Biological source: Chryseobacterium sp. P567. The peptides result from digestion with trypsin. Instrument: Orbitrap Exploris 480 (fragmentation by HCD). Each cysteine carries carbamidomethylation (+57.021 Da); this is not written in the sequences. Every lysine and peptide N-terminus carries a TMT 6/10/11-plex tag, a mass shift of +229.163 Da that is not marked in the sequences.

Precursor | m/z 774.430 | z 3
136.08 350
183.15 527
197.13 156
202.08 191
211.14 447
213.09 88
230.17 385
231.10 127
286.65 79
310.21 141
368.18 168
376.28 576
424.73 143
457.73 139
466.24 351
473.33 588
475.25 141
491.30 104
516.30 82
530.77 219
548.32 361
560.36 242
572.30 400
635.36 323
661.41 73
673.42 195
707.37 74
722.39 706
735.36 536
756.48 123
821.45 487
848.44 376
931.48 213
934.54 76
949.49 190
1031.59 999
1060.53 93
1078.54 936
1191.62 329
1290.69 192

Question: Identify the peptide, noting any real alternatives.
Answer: NNNYLTEIVPIVSSGDK
Assignment confidence: almost certain

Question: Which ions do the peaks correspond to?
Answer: 376.28 -> y1, 491.30 -> y2, 548.32 -> y3, 635.36 -> y4, 722.39 -> y5, 821.45 -> y6, 934.54 -> y7, 1031.59 -> y8, 516.30 -> y8^2+, 572.30 -> b3, 735.36 -> b4, 848.44 -> b5, 949.49 -> b6, 1078.54 -> b7, 1191.62 -> b8, 1290.69 -> b9, 931.48 -> b6-H2O, 1060.53 -> b7-H2O, 707.37 -> a4, 183.15 -> int. PI-CO, 197.13 -> int. VP, 211.14 -> int. PI, 213.09 -> int. TE-H2O, 231.10 -> int. TE, 310.21 -> int. IVP, 136.08 -> imm Y, 230.17 -> cleaved tag

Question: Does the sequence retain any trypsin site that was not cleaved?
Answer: Zero missed sites.